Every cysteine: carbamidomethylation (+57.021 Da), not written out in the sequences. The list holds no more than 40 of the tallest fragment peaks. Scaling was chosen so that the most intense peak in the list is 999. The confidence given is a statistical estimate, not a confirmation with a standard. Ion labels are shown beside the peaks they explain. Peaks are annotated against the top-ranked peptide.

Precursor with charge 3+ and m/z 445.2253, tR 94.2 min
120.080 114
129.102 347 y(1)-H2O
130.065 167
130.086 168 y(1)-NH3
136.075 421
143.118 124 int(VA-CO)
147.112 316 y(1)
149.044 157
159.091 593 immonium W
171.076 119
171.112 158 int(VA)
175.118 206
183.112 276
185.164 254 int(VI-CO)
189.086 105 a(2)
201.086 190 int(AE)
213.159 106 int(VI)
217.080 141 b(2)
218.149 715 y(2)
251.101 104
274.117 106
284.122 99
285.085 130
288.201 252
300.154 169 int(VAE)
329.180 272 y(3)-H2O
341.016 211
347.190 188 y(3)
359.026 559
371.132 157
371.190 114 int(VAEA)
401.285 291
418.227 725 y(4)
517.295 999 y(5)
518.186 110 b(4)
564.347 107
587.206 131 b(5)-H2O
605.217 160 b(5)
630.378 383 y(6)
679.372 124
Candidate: TDWDSVIVAEAK
ID confidence: 0.99
Mods: none; Molecular formula: C59H92N14O21; Calculated monoisotopic mass: 1332.6561 Da; Intensity explained: 64%; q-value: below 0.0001; Measured neutral mass: 1332.654 Da; Order not shown by the fragments: T1-D2, W3-D4

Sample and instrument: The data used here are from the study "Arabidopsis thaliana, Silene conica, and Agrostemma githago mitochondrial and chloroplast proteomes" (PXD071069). Experimental condition: organism: Arabidopsis thaliana; strain: Col-0; material: purified chloroplasts from rosette leaves; time: about 9 weeks after sowing; medium: potting mix, short day (10 h light); extract: PreOmics iST lysis, S-trap tryptic digest. The enzyme used for digestion was trypsin. Recorded with HCD fragmentation (instrument: Q Exactive HF).